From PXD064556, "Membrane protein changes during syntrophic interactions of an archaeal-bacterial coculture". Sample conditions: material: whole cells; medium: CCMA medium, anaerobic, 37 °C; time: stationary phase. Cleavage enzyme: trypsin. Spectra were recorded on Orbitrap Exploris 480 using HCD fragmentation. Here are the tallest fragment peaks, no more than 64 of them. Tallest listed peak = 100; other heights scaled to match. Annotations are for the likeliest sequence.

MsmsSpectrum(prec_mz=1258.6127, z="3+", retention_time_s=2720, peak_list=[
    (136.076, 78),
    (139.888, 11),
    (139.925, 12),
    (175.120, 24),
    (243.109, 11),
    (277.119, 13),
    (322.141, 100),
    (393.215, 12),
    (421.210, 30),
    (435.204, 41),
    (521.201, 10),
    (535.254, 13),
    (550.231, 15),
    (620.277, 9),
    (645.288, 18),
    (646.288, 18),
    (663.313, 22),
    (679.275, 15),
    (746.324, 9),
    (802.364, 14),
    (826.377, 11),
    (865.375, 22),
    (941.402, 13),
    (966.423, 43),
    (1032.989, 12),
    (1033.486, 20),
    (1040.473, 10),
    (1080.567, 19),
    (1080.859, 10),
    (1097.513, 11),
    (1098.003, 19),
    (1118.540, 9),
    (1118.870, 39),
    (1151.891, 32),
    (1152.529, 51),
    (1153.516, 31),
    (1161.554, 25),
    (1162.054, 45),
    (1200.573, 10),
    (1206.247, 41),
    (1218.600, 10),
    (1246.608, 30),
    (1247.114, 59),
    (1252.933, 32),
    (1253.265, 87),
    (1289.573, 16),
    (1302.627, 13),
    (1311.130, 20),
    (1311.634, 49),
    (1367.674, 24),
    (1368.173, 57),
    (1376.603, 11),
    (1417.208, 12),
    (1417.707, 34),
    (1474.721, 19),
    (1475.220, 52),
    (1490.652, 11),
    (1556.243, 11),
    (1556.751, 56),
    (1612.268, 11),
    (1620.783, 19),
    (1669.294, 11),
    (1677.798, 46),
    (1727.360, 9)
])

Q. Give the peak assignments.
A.
175.120	y1
435.204	y3
550.231	y4
679.275	y5
865.375	y7
966.423	y8
1289.573	y10
645.288	y10++
1376.603	y11
1490.652	y12
802.364	y13++
1032.989	y18++
1097.513	y19++
1161.554	y20++
1246.608	y22++
1311.130	y23++
1367.674	y24++
1417.208	y25++
1474.721	y26++
1556.243	y27++
322.141	b3
421.210	b4
535.254	b5
663.313	b6
826.377	b7
941.402	b8
1040.473	b9
1311.634	b24++
1152.529	y20-H2O++
646.288	b6-NH3
1302.627	b24-H2O++
393.215	a4
1252.933	parent-NH3+++
243.109	internal-NQ
521.201	internal-NQYD
136.076	imm. Y
1033.486	y18++ isotope
1162.054	y20++ isotope
1247.114	y22++ isotope
1253.265	parent-NH3+++ isotope
1368.173	y24++ isotope
1417.707	y25++ isotope
1475.220	y26++ isotope

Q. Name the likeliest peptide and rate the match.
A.
1. SAYVNQYDVLEGIKEGGTFVLNSHWTSVEDMER | 90%

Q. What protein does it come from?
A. Pyruvate:ferredoxin oxidoreductase (poR, Q726T1, Nitratidesulfovibrio vulgaris), residues 491 to 523.

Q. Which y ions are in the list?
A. y1, y3, y4, y5, y7, y8, y10, y11, y12, y13, y18, y19, y20, y22, y23, y24, y25, y26 and y27.

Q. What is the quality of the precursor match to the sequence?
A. Calculation gives m/z 1258.5966, hence an error of +12.8 ppm.